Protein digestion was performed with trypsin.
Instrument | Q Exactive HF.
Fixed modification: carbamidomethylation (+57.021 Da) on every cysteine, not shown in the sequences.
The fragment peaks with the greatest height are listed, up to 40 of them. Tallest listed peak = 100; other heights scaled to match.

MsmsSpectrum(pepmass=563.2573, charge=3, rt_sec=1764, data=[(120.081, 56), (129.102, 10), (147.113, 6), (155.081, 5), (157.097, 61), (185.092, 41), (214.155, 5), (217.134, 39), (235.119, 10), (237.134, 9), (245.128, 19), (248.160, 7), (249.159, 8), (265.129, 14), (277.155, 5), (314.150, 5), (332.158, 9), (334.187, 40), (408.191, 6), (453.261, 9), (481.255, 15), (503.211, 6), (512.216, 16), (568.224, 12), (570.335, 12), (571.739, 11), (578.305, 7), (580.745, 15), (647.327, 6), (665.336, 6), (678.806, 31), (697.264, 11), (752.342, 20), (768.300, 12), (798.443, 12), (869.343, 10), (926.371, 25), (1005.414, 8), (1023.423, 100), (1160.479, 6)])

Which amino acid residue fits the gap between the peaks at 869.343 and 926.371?
The residue mass of glycine (G) is 57.021, which matches the gap of 57.028.

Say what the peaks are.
[(147.113, "y1 +K"), (248.160, "y2 +T"), (408.191, "y3 +C"), (568.224, "y4 +C"), (697.264, "y5 +E"), (768.300, "y6 +A"), (869.343, "y7 +T"), (926.371, "y8 +G"), (1023.423, "y9 +P"), (512.216, "y9++"), (1160.479, "y10 +H"), (580.745, "y10++"), (678.806, "y12++ +PV"), (752.342, "y13++ +F"), (185.092, "b2 +SP"), (332.158, "b3 +F"), (665.336, "b6 +PVH"), (129.102, "y1-H2O"), (1005.414, "y9-H2O"), (503.211, "y9-H2O++"), (571.739, "y10-H2O++"), (314.150, "b3-H2O"), (647.327, "b6-H2O"), (157.097, "a2"), (155.081, "int PG"), (217.134, "int PF-CO"), (235.119, "int HP"), (237.134, "int VH"), (245.128, "int PF"), (334.187, "int PVH"), (481.255, "int FPVH"), (578.305, "int PFPVH"), (120.081, "F immonium")]

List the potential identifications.
- SPFPVHPGTAECCTK, probability 0.99

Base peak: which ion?
The identity of the m/z 1023.423 peak is y9: the last 9 residues (PGTAECCTK), charge 1+.

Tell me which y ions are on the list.
y1, y2, y3, y4, y5, y6, y7, y8, y9, y10, y12 and y13.